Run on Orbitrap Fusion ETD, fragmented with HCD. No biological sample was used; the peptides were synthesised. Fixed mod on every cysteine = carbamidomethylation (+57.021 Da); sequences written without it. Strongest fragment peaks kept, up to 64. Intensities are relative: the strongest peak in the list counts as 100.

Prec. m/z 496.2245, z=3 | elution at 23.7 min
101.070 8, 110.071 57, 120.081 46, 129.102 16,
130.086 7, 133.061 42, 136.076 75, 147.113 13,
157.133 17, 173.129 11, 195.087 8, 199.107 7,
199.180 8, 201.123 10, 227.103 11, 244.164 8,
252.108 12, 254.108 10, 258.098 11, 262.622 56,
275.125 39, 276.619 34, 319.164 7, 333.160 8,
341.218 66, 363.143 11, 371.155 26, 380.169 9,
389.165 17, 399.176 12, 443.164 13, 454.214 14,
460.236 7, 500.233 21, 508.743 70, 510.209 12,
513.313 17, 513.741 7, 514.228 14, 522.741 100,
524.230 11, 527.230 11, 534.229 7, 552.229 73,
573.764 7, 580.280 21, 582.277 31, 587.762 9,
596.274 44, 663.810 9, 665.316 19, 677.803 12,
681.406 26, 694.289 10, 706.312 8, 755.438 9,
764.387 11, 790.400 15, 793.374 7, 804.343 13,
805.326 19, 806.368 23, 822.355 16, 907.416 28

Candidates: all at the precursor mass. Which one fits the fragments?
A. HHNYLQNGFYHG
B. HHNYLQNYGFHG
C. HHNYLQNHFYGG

HHNYLQNHFYGG, listed as C. How many b and y ions match? 13 for A, 13 for B and 17 for C.

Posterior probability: 99%
Explained peaks: 101.070 is imm(Q); 110.071 is imm(H); 120.081 is imm(F); 133.061 is y2+; 136.076 is imm(Y); 195.087 is b3++; 252.108 is int(HN); 275.125 is b2+; 276.619 is b4++; 333.160 is b5++; 371.155 is b3-H2O+; 380.169 is int(QNH); 389.165 is b3+; 399.176 is int(NHF); 454.214 is b7++; 513.741 is b8-H2O++; 514.228 is b8-NH3++; 522.741 is b8++; 524.230 is a4+; 527.230 is int(QNHF); 552.229 is b4+; 587.762 is b9-NH3++; 596.274 is b9++; 665.316 is b5+; 677.803 is b10++; 694.289 is y6+; 706.312 is b11++; 793.374 is b6+; 805.326 is y7-NH3+; 822.355 is y7+; 907.416 is b7+